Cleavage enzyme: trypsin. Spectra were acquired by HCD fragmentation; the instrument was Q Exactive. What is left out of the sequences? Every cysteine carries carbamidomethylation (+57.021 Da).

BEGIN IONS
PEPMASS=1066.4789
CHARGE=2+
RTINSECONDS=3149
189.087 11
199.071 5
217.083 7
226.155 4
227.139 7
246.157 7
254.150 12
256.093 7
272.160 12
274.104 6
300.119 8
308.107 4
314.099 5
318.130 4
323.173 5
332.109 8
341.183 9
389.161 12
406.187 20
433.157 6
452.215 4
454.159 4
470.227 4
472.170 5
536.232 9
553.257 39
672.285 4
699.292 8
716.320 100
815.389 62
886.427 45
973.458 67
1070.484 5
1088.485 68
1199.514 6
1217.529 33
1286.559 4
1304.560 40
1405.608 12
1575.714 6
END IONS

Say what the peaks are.
y2 +AR (246.157) | y3 +C (406.187) | y4 +F (553.257) | y5 +Y (716.320) | y6 +V (815.389) | y7 +A (886.427) | y8 +S (973.458) | y9 +D (1088.485) | y10 +E (1217.529) | y11 +S (1304.560) | y12 +T (1405.608) | y3-17 (389.161) | y4-17 (536.232) | y5-17 (699.292) | y9-18 (1070.484) | y10-18 (1199.514) | y11-18 (1286.559) | internal-TS (189.087) | internal-SE-18 (199.071) | internal-SE (217.083) | internal-DSA-18 (256.093) | internal-DSA (274.104) | internal-TSE-18 (300.119) | internal-FC (308.107) | internal-SED-18 (314.099) | internal-TSE (318.130) | internal-SED (332.109) | internal-TSED (433.157)

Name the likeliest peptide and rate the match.
M(ox)ELHSLTSEDSAVYFCAR (90%); alternatively MELH(ox)SLTSEDSAVYFCAR (10%)
Localization is not certain.

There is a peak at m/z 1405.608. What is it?
What appears at m/z 1405.608 is y12, namely the last 12 residues (TSEDSAVYFCAR), charge 1+.

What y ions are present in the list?
y2, y3, y4, y5, y6, y7, y8, y9, y10, y11 and y12.

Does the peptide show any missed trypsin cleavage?
No.